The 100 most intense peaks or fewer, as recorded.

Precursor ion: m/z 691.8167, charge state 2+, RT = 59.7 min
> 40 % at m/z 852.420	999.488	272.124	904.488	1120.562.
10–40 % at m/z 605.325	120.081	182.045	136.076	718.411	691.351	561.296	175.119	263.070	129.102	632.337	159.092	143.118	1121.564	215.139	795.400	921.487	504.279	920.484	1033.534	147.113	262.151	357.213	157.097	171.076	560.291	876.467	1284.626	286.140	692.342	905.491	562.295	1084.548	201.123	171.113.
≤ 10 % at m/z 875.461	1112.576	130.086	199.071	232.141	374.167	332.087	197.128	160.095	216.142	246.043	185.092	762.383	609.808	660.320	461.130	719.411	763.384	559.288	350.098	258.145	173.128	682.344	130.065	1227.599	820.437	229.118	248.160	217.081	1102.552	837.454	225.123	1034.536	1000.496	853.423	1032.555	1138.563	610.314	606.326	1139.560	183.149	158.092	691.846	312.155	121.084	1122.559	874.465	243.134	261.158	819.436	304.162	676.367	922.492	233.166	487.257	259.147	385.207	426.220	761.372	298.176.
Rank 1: DM[Oxidation]SEWITSLER
Estimated confidence: 0.98
Precursor mass error: +0.3 ppm
Bond coverage: 8 of 10
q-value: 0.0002
Matched peaks: 158.092 y1-NH3, 159.092 immonium W, 175.119 y1, 199.071 b2-CH4SO, 263.070 b2, 304.162 y2, 332.087 b3-H2O, 350.098 b3, 461.130 b4-H2O, 487.257 y4-NH3, 504.279 y4, 605.325 y5, 606.326 y5 isotope, 718.411 y6, 719.411 y6 isotope, 904.488 y7, 905.491 y7 isotope, 1033.534 y8, 1034.536 y8 isotope, 1102.552 y9-H2O, 1120.562 y9, 1121.564 y9 isotope, 1122.559 y9 2nd isotope

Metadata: The sample was digested using trypsin. Mass spectrometer Orbitrap Exploris 480, fragmentation HCD.